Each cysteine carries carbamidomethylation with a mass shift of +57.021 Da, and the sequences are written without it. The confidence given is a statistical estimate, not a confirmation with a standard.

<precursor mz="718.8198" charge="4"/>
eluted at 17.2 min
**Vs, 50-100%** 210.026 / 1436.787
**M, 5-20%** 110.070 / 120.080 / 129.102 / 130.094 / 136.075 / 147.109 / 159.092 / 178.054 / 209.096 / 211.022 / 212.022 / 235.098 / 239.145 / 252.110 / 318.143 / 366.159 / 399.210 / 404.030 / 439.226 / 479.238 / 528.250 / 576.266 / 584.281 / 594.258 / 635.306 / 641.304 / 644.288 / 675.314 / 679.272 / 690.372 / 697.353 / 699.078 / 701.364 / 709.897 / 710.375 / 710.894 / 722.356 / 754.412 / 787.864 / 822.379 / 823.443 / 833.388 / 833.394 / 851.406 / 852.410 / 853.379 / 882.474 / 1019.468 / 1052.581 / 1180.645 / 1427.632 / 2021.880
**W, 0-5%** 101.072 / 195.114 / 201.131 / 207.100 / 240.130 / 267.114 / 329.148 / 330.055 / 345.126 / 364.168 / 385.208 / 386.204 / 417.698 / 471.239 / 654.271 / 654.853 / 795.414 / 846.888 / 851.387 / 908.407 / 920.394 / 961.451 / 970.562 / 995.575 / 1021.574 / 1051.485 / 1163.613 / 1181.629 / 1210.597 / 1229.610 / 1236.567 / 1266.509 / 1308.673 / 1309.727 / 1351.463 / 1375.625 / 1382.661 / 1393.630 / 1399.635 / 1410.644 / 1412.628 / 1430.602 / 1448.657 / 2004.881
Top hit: HNNIDKEPGYMYSNDFNKEHYEK - strong, 90%
Modified residues: none; Precursor error: -2.0 ppm; Share of listed intensity explained: 20%; Backbone bonds with an ion: 9 of 22; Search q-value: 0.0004; Measured neutral mass: 2871.250 Da; Stretches of unproven order: H1-N2, P8-Y12, S13-E19, Y21-K23
Ion assignments: 136.075 immonium Y, 110.070 immonium H, 129.102 y1-H2O+, 594.258 b5+, 479.238 b4+, 2021.880 y16+, 576.266 y4+, 120.080 immonium F, 833.388 b7-H2O+, 722.356 b6+, 439.226 y3+, 851.406 b7+, 252.110 b2+, 366.159 b3+, 2004.881 y16-NH3+, 1393.630 y11-NH3+, 1410.644 y11+, 417.698 b7-NH3++

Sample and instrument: This sample is of Bacillus thuringiensis origin. Enzymatic digestion was performed using trypsin. The experiment used TripleTOF 6600 as its mass spectrometer.